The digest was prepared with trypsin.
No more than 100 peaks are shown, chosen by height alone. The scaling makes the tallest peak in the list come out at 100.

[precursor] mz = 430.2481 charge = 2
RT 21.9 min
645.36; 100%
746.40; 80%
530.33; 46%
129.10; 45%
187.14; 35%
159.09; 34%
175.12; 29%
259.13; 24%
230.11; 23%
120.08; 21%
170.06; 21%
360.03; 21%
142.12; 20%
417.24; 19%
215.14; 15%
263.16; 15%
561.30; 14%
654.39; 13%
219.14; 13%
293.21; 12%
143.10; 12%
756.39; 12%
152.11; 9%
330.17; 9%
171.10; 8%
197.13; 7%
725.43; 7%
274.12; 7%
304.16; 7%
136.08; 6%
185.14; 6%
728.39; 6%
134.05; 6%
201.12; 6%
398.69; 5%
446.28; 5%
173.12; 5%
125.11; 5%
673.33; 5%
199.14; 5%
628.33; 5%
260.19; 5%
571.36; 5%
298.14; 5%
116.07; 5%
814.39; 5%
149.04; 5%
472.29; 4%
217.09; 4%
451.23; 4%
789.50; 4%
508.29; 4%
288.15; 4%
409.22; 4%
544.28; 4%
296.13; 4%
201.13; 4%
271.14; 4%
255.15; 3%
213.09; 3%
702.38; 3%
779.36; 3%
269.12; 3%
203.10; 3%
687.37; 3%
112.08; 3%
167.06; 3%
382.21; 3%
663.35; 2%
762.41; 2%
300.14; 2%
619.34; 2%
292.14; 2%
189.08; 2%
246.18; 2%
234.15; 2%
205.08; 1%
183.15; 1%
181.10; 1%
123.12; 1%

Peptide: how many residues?
7 residues in total.

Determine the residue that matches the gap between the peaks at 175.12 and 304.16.
The difference is 129.04, which corresponds to glutamate (E), residue mass 129.04.

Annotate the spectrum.
* 175.12 = y1 +R
* 304.16 = y2 +E
* 417.24 = y3 +L
* 530.33 = y4 +L
* 645.36 = y5 +D
* 746.40 = y6 +T
* 330.17 = b3 +LTD
* 628.33 = y5-17
* 728.39 = y6-18
* 197.13 = b2-18

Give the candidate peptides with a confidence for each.
LTDLLER
Confidence: very strong

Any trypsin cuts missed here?
Missed sites: 0.

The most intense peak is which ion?
m/z 645.36, ion y5, the last 5 residues (DLLER), charge 1+.

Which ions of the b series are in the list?
b3.

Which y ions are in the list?
y1, y2, y3, y4, y5 and y6.